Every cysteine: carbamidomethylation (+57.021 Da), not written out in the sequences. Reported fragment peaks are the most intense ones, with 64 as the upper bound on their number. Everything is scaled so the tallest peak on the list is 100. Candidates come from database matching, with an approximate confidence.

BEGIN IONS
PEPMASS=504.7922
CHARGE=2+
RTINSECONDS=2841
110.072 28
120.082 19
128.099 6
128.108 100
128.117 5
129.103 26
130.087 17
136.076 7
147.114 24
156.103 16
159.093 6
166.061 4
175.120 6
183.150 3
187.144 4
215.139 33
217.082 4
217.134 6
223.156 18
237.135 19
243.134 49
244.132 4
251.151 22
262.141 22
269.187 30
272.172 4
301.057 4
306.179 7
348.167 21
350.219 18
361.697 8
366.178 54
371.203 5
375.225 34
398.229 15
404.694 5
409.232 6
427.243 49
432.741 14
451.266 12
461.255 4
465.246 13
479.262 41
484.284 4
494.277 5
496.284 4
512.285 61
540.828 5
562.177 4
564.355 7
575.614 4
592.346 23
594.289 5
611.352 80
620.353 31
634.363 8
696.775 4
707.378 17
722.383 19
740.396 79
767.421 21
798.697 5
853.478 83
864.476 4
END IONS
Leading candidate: [Acetyl]-ILEVHIDK
Match confidence: near certain
Mods: acetylation on the N-terminus; Chemical formula: C46H77N11O14; Protein: DnaJ homolog subfamily A member 1 (DNAJA1, P31689); Organism: Homo sapiens; Order taken from the database: none
Matched peaks: 147.114: y1, 262.141: y2, 375.225: y3, 512.285: y4, 611.352: y5, 306.179: y5²⁺, 740.396: y6, 853.478: y7, 427.243: y7²⁺, 156.103: b1, 269.187: b2, 398.229: b3, 634.363: b5, 129.103: y1-H2O, 130.087: y1-NH3, 244.132: y2-H2O, 494.277: y4-H2O, 722.383: y6-H2O, 361.697: y6-H2O²⁺, 128.108: a1, 496.284: parent-NH3²⁺, 215.139: int LE-CO, 223.156: int HI-CO, 237.135: int VH, 243.134: int LE, 251.151: int HI, 348.167: int EVH-H2O, 350.219: int VHI, 366.178: int EVH, 465.246: int VHID, 479.262: int LEVH, 110.072: imm(H)

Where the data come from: Species: Homo sapiens. Proteolysis: trypsin. Fragmentation used: HCD.